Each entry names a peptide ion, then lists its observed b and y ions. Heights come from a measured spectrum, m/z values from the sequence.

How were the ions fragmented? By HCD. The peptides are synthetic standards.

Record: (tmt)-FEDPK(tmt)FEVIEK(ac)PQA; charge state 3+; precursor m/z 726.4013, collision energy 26
• (218.114,4.00) y2
• (315.166,100.00) y3
• (485.272,6.00) y4
• (538.313,3.00) b5^2
• (611.847,2.00) b6^2
• (621.308,14.00) b3
• (676.369,11.00) b7^2
• (725.903,22.00) b8^2
• (782.445,22.00) b9^2
• (846.966,29.00) b10^2
• (932.019,81.01) b11^2

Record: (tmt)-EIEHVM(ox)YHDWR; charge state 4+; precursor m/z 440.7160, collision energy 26
• (175.119,11.66) y1
• (307.146,13.33) y4^2
• (359.213,31.67) b1
• (361.198,100.00) y2
• (369.703,58.35) b4^2
• (387.175,30.00) y8^3
• (388.677,8.33) y5^2
• (419.237,15.00) b5^2
• (428.880,13.33) b8^3
• (430.189,23.33) y9^3
• (462.195,16.66) y6^2
• (467.222,25.00) b9^3
• (467.884,8.33) y10^3
• (472.297,54.98) b2
• (476.225,58.35) y3
• (492.755,21.67) b6^2
• (511.729,33.33) y7^2
• (574.286,6.67) b7^2
• (580.259,28.34) y8^2
• (601.339,76.66) b3
• (613.284,13.33) y4
• (644.780,3.33) y9^2
• (700.329,3.33) b9^2
• (701.322,1.67) y10^2
• (738.398,6.67) b4
• (776.347,10.00) y5
• (923.383,5.00) y6
• (1022.451,1.67) y7

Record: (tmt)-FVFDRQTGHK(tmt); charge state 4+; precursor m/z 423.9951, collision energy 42
• (257.171,17.00) y2^2
• (285.682,2.00) y3^2
• (376.276,100.00) y1
• (377.239,40.99) b1
• (447.755,15.00) b5^2
• (476.307,27.00) b2
• (478.285,4.00) y6^2
• (511.785,4.00) b6^2
• (513.335,9.00) y2
• (535.799,3.00) y7^2
• (562.309,4.00) b7^2
• (570.356,5.00) y3
• (590.819,8.00) b8^2
• (609.333,4.00) y8^2
• (623.375,6.00) b3
• (658.867,3.00) y9^2
• (671.404,3.00) y4
• (738.402,14.00) b4

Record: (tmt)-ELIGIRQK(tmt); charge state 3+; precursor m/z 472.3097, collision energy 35
• (252.671,3.00) y2^2
• (330.721,6.00) y3^2
• (359.213,35.01) b1
• (376.276,58.01) y1
• (387.263,3.00) y4^2
• (415.774,8.00) y5^2
• (456.297,46.00) b6^2
• (504.334,64.01) y2
• (520.327,8.00) b7^2
• (528.858,52.98) y7^2
• (585.381,33.01) b3
• (642.402,100.00) b4
• (755.486,15.00) b5
• (773.519,2.00) y4
• (830.541,3.00) y5

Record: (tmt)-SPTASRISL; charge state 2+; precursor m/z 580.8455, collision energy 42
• (132.102,14.00) y1
• (219.134,37.01) y2
• (317.202,100.00) b1
• (332.218,3.00) y3
• (414.255,1.00) b2
• (415.240,79.00) b6^2
• (422.748,2.00) y8^2
• (471.782,7.00) b7^2
• (488.319,7.00) y4
• (515.303,66.99) b3
• (575.351,7.00) y5
• (586.340,58.98) b4
• (646.388,11.00) y6
• (673.372,24.00) b5
• (747.436,10.00) y7
• (844.489,60.99) y8